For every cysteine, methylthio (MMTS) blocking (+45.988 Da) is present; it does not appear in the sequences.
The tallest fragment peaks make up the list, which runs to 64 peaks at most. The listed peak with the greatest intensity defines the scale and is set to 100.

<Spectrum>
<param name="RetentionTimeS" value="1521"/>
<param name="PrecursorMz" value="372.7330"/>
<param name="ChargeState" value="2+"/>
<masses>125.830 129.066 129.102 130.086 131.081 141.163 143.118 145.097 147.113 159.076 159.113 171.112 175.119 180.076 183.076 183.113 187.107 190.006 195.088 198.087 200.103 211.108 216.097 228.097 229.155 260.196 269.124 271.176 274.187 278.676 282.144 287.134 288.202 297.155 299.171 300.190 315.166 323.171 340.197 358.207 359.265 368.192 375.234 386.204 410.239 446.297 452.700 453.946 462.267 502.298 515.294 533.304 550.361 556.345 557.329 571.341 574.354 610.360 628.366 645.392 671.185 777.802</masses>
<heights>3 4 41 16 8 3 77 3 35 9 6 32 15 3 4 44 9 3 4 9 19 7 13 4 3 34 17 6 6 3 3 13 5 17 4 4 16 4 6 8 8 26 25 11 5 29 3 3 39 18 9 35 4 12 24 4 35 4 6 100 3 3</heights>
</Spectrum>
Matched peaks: y6 at 645.392 | a2 at 143.118 | y1-H2O at 129.102 | y5 at 574.354 | y1 at 147.113 | y2 at 260.196 | b2 at 171.112 | y4 at 446.297 | b4-H2O at 368.192 | y5-NH3 at 557.329 | int(AQ) at 200.103 | int(AQS-H2O) at 269.124 | int(QSV-H2O) at 297.155 | y1-NH3 at 130.086 | int(QSV) at 315.166 | int(AQS) at 287.134 | int(QS) at 216.097 | y5-H2O at 556.345 | b4 at 386.204 | int(SV) at 187.107 | int(QS-H2O) at 198.087 | a4 at 358.207 | y3 at 359.265 | a3 at 271.176 | y6-NH3 at 628.366 | int(SV-CO) at 159.113 | b3 at 299.171 | int(SVI) at 300.190 | y5-H2O^2+ at 278.676 | b3-NH3 at 282.144
Rank 1: VAQSVIK, secure
Molecular formula: C33H61N9O10; Theoretical neutral mass: 743.4541 Da; Precursor mass error: -3.6 ppm; Bond coverage: 6 of 6; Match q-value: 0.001; Protein's organism: Marchantia polymorpha; Residues the ladder does not order: none

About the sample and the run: Material from Marchantia polymorpha was analysed. Protein digestion was performed with trypsin. Run on Orbitrap Exploris 480, fragmented with HCD.